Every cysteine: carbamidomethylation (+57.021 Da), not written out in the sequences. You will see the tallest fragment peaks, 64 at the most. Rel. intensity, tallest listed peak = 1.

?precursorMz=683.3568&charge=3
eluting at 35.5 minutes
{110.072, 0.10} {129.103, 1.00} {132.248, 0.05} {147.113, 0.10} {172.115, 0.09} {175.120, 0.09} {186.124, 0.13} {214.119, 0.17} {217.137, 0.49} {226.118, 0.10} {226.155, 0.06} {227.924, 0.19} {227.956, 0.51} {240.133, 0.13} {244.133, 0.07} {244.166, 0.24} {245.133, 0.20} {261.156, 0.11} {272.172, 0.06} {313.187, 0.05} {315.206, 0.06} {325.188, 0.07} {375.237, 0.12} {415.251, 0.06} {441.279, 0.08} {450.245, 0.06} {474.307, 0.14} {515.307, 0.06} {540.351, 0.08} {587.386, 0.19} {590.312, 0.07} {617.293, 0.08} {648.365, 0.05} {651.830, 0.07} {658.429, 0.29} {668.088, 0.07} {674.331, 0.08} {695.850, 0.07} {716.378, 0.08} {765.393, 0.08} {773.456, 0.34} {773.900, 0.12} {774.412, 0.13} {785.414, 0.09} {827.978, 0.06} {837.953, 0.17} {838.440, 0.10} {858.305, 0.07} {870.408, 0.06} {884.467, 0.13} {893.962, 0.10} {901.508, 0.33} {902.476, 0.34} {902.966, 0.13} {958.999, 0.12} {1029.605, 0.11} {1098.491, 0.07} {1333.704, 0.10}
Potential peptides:
1. MLEKDVCEKQEALVSLR: 0.99
Mass error: +2.1 ppm | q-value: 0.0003
Ion assignments:
{110.072, 0.10}(unassigned) {129.103, 1.00}(unassigned) {132.248, 0.05}(unassigned) {147.113, 0.10}(unassigned) {172.115, 0.09}(unassigned) {175.120, 0.09}(y1) {186.124, 0.13}(unassigned) {214.119, 0.17}(unassigned) {217.137, 0.49}(a2) {226.118, 0.10}(unassigned) {226.155, 0.06}(unassigned) {227.924, 0.19}(unassigned) {227.956, 0.51}(unassigned) {240.133, 0.13}(unassigned) {244.133, 0.07}(unassigned) {244.166, 0.24}(unassigned) {245.133, 0.20}(b2) {261.156, 0.11}(unassigned) {272.172, 0.06}(unassigned) {313.187, 0.05}(unassigned) {315.206, 0.06}(unassigned) {325.188, 0.07}(unassigned) {375.237, 0.12}(y3) {415.251, 0.06}(unassigned) {441.279, 0.08}(unassigned) {450.245, 0.06}(unassigned) {474.307, 0.14}(y4) {515.307, 0.06}(unassigned) {540.351, 0.08}(unassigned) {587.386, 0.19}(y5) {590.312, 0.07}(unassigned) {617.293, 0.08}(b5) {648.365, 0.05}(unassigned) {651.830, 0.07}(unassigned) {658.429, 0.29}(y6) {668.088, 0.07}(unassigned) {674.331, 0.08}(unassigned) {695.850, 0.07}(unassigned) {716.378, 0.08}(b6) {765.393, 0.08}(y13-NH3++) {773.456, 0.34}(unassigned) {773.900, 0.12}(y13++) {774.412, 0.13}(unassigned) {785.414, 0.09}(unassigned) {827.978, 0.06}(unassigned) {837.953, 0.17}(y14++) {838.440, 0.10}(unassigned) {858.305, 0.07}(unassigned) {870.408, 0.06}(unassigned) {884.467, 0.13}(unassigned) {893.962, 0.10}(y15-NH3++) {901.508, 0.33}(unassigned) {902.476, 0.34}(y15++) {902.966, 0.13}(unassigned) {958.999, 0.12}(y16++) {1029.605, 0.11}(unassigned) {1098.491, 0.07}(unassigned) {1333.704, 0.10}(unassigned)

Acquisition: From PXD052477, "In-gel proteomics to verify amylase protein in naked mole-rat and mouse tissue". Organisms in this study: Mus musculus and Heterocephalus glaber. Sample conditions: extract: in-gel tryptic digest. Proteins were subjected to digestion with trypsin. Recorded with HCD fragmentation (instrument: Orbitrap Exploris 480).